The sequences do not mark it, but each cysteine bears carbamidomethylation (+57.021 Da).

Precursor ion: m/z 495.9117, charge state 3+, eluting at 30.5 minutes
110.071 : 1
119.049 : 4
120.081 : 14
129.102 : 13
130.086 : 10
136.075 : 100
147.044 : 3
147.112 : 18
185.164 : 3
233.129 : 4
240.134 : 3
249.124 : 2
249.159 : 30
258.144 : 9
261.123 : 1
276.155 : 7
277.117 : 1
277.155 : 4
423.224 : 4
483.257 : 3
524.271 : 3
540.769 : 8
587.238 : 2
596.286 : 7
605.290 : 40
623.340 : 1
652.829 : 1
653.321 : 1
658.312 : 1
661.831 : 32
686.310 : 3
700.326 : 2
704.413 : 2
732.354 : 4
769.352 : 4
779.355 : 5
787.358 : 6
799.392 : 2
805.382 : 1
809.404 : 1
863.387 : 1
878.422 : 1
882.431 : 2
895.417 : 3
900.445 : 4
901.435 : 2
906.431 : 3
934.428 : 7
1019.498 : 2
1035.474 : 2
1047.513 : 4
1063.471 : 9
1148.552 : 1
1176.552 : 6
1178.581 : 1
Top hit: YLEDRGEVTFEK
Confidence: very high, 99%
Modified residues: none | Elemental formula: C66H100N16O23 | Calculated monoisotopic mass: 1484.7147 Da | Precursor mass error: -1.0 ppm | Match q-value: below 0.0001 | Observed mass: 1484.713 Da
Identified fragments: immonium F (120.081), y1-18 (129.102), y1-17 (130.086), immonium Y (136.075), y1 (147.112), TF internal (249.124), a2 (249.159), y2-18 (258.144), y2 (276.155), FE internal (277.117), b2 (277.155), y3 (423.224), y8^2+ (483.257), y4 (524.271), y9^2+ (540.769), y10-18^2+ (596.286), y10^2+ (605.290), y5 (623.340), y11-18^2+ (652.829), y11-17^2+ (653.321), y11^2+ (661.831), y7 (809.404), b7 (863.387)

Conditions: The study's record names Homo sapiens and Mus musculus. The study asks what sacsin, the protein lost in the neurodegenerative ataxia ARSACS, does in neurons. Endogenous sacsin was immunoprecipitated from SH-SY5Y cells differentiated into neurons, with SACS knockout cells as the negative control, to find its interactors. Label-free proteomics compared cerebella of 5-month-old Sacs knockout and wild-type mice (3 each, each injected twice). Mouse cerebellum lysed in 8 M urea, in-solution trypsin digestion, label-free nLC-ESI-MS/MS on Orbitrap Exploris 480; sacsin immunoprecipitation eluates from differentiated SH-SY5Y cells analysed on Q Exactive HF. Conditions of this sample: strain: C57BL/6; material: cerebellum; genotype: wild type; extract: whole tissue lysate (8 M urea); method: Orbitrap Exploris 480. Proteolysis was carried out with trypsin. The fragmentation method was HCD.